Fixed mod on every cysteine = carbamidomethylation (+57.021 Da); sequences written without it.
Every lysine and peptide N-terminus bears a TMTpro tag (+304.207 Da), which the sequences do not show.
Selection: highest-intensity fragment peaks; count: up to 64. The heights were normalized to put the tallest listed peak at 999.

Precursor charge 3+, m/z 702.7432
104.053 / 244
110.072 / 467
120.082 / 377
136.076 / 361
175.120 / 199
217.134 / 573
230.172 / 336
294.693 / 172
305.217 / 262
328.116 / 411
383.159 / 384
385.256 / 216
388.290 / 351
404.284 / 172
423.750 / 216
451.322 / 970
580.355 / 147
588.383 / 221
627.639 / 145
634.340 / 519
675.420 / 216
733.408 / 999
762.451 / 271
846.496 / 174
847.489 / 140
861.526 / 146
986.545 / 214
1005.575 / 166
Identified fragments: 451.32 [y1 +K] | 588.38 [y2 +H] | 294.69 [y2^2+] | 675.42 [y3 +S] | 762.45 [y4 +S] | 861.53 [y5 +V] | 404.28 [b1 +V] | 634.34 [b3 +DD] | 733.41 [b4 +V] | 846.50 [b5 +L] | 986.55 [b7-H2O] | 110.07 [immonium H] | 305.22 [whole tag]
Candidate: VDDVLASLQVSSHK - 99%
Modified residues: only the fixed ones
Precursor mass error: +4.7 ppm
Explained intensity: 53%
Cleavages seen: 9 of 13
From protein: SEC14-like protein 1 (Sec14l1, A8Y5H7)
Species: Mus musculus
Precursor neutral mass: 2105.208 Da
Residues the ladder does not order: A6-Q9

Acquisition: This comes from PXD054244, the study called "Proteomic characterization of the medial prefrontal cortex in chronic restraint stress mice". In terms of species, the sample is from Mus musculus. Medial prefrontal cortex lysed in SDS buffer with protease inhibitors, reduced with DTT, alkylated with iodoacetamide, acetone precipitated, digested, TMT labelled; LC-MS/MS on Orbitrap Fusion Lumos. Experimental condition: material: medial prefrontal cortex. The peptides come from proteins digested with trypsin. The instrument used was Orbitrap Fusion Lumos.